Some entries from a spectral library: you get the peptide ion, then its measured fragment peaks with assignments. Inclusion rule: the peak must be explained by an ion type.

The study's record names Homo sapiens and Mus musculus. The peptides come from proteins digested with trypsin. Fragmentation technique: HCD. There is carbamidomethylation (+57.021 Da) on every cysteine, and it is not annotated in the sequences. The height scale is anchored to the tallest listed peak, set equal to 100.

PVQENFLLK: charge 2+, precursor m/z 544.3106
productMz 120.081 ab 37 ion imm(F)
productMz 129.102 ab 35 ion y1-H2O
productMz 130.086 ab 30 ion y1-NH3
productMz 147.113 ab 47 ion y1
productMz 169.133 ab 100 ion a2
productMz 197.128 ab 31 ion b2
productMz 260.197 ab 13 ion y2
productMz 325.187 ab 12 ion b3
productMz 373.280 ab 6 ion y3
productMz 519.221 ab 7 ion internal-QENF
productMz 520.340 ab 5 ion y4
productMz 568.274 ab 7 ion b5
productMz 634.392 ab 7 ion y5
productMz 698.324 ab 5 ion b6-NH3
productMz 715.346 ab 14 ion b6
productMz 763.437 ab 22 ion y6
productMz 828.427 ab 5 ion b7
productMz 873.487 ab 11 ion y7-H2O
productMz 874.468 ab 31 ion y7-NH3
productMz 891.492 ab 69 ion y7
productMz 990.562 ab 42 ion y8
Estimated confidence: 99%

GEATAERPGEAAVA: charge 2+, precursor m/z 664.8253
productMz 145.097 ab 5 ion internal-AT-CO
productMz 159.077 ab 13 ion a2
productMz 173.092 ab 7 ion internal-AT
productMz 187.071 ab 40 ion b2
productMz 189.123 ab 32 ion y2
productMz 230.114 ab 5 ion a3
productMz 240.098 ab 9 ion b3-H2O
productMz 258.108 ab 28 ion b3
productMz 284.124 ab 5 ion internal-PGE
productMz 341.146 ab 6 ion b4-H2O
productMz 355.162 ab 5 ion internal-PGEA
productMz 359.159 ab 4 ion b4
productMz 412.186 ab 7 ion b5-H2O
productMz 499.734 ab 6 ion b10^2+
productMz 526.245 ab 10 ion b11-H2O^2+
productMz 535.244 ab 20 ion b11^2+
productMz 561.764 ab 18 ion b12-H2O^2+
productMz 570.770 ab 25 ion b12^2+
productMz 614.315 ab 5 ion y7
productMz 620.301 ab 6 ion b13^2+
productMz 715.335 ab 18 ion b7
productMz 770.416 ab 8 ion y8
productMz 812.386 ab 9 ion b8
productMz 881.448 ab 4 ion y9-H2O
productMz 899.461 ab 20 ion y9
productMz 970.500 ab 25 ion y10
productMz 998.461 ab 15 ion b10
productMz 1069.489 ab 20 ion b11
productMz 1071.541 ab 17 ion y11
productMz 1112.529 ab 29 ion a12
productMz 1122.522 ab 9 ion b12-H2O
productMz 1140.526 ab 100 ion b12
productMz 1142.575 ab 12 ion y12
Estimated confidence: 99%